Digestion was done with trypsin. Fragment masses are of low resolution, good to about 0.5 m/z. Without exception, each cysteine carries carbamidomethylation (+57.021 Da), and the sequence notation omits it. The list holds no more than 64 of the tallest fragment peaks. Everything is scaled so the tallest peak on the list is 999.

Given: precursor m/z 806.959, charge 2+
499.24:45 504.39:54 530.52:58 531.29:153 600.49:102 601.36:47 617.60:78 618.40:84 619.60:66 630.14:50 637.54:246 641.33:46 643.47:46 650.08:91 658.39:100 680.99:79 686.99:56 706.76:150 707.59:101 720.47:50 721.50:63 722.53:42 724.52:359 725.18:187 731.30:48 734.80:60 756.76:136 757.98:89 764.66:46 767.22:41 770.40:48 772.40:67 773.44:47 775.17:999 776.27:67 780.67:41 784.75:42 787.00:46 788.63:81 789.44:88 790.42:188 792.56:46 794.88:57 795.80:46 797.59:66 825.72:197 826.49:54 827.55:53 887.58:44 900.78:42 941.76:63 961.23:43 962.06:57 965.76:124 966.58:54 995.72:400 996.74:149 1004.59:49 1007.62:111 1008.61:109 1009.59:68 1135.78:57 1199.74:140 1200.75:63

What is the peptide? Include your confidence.
  SNIVGM(ox)PAALLLNKR, probability 0.99

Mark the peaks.
y4	530.52
b6-H2O or y11++	600.49
b6	618.40
y5	643.47
y12++	650.08
y13++	706.76
y6	756.76
y9	995.72
y9 13C	996.74
y11	1199.74
y11 13C	1200.75

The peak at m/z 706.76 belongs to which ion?
m/z 706.76, ion y13++, the last 13 residues (IVGMPAALLLNKR), charge 2+.